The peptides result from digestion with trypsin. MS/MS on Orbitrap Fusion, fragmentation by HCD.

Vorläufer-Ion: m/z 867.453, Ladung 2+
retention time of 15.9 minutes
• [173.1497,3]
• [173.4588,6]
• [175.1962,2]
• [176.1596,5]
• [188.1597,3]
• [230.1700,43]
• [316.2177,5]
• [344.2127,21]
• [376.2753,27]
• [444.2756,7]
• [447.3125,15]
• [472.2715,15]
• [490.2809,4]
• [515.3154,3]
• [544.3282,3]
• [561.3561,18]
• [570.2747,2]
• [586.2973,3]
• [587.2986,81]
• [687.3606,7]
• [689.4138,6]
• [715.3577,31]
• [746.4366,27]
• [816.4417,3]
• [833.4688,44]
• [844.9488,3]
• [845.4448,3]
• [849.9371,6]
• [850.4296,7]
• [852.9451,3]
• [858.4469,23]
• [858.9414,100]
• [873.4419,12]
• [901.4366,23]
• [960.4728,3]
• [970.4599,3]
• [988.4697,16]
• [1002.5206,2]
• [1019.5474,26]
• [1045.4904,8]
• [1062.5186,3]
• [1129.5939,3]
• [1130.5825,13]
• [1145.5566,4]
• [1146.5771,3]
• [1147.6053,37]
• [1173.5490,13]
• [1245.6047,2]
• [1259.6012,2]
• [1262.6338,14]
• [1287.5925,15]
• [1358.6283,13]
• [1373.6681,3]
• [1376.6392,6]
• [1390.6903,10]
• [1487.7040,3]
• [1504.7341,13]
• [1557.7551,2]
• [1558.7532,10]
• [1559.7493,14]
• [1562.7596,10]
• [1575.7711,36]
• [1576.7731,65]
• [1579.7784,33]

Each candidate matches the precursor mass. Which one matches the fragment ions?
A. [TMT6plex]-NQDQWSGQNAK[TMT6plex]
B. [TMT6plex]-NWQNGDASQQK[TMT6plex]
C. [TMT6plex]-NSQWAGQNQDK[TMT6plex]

(A)

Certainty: confident
Fragment annotation: 376.2753 y1; 447.3125 y2; 561.3561 y3; 689.4138 y4; 746.4366 y5; 833.4688 y6; 1019.5474 y7; 1147.6053 y8; 1262.6338 y9; 1390.6903 y10; 344.2127 b1; 472.2715 b2; 587.2986 b3; 715.3577 b4; 901.4366 b5; 988.4697 b6; 1045.4904 b7; 1173.5490 b8; 1287.5925 b9; 1358.6283 b10; 544.3282 y3-NH3; 816.4417 y6-NH3; 1002.5206 y7-NH3; 1129.5939 y8-H2O; 1130.5825 y8-NH3; 1245.6047 y9-NH3; 1373.6681 y10-NH3; 570.2747 b3-NH3; 970.4599 b6-H2O; 316.2177 a1; 444.2756 a2; 687.3606 a4; 873.4419 a5; 960.4728 a6; 1145.5566 a8; 1259.6012 a9; 858.4469 p-H2O^2; 858.9414 p-NH3^2; 230.1700 tag ion